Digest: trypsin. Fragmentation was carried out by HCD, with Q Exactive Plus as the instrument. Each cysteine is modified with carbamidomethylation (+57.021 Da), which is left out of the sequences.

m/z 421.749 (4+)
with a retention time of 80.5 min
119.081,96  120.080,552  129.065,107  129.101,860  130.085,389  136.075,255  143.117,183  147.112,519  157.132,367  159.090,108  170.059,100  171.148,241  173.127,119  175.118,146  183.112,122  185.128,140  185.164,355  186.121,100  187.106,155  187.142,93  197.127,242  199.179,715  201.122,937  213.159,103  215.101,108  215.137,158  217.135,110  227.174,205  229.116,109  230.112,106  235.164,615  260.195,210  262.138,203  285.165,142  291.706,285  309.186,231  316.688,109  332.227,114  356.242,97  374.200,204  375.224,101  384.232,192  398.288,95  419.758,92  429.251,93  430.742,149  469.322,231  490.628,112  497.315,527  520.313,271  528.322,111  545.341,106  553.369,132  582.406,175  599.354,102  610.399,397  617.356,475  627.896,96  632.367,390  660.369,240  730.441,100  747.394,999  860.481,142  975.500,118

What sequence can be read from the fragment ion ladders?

With a charge of 4+, the precursor at m/z 421.749 amounts to 1682.967 Da as a neutral molecule.

y ladder, read from the C-terminal end, beginning with water plus a proton (19.018):
y1 147.112: +128.094 = K
y2 260.195: +113.083 = L/I
y4 545.341: +285.146 = a gap (could be E + R, or V + W, in either order)
y5 632.367: +87.026 = S
y6 747.394: +115.027 = possibly D
y7 860.481: +113.087 = L/I
y8 975.500: +115.019 = D
Mass difference, last y ion to MH+: 708.47 = an open gap

b ions in order from the N-terminus, measured from a proton (1.007):
b(n) 129.065: +128.058 = a gap (could be Q, or A + G, in either order)
b(n) 285.165: +156.100 = R
b(n) 384.232: +99.067 = V
b(n) 497.315: +113.083 = L/I
b(n) 610.399: +113.084 = L/I

b 610.399 plus y 975.500 differs from the neutral mass plus two protons by 99.08 = V

From these steps alone: [gap 128.058]RVLLVDL[gap 115.027]S[gap 285.146]LK. L = Leu or Ile.

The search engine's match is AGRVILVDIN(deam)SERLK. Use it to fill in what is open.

Gap 128.058 -> AG (128.059)
Gap 115.027 -> N(deam) (115.027)
Gap 285.146 -> ER (285.144)
Its calculated mass is 1682.968 Da, and the precursor gives 1682.967.

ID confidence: 99%
Peak labels: b2 = 129.065, y1-H2O = 129.101, y1-NH3 = 130.085, y1 = 147.112, y2 = 260.195, b3 = 285.165, y5^2+ = 316.688, y6^2+ = 374.200, b4 = 384.232, y7^2+ = 430.742, a5 = 469.322, b5 = 497.315, y4 = 545.341, a6 = 582.406, b6 = 610.399, y5 = 632.367, y6 = 747.394, y7 = 860.481, y8 = 975.500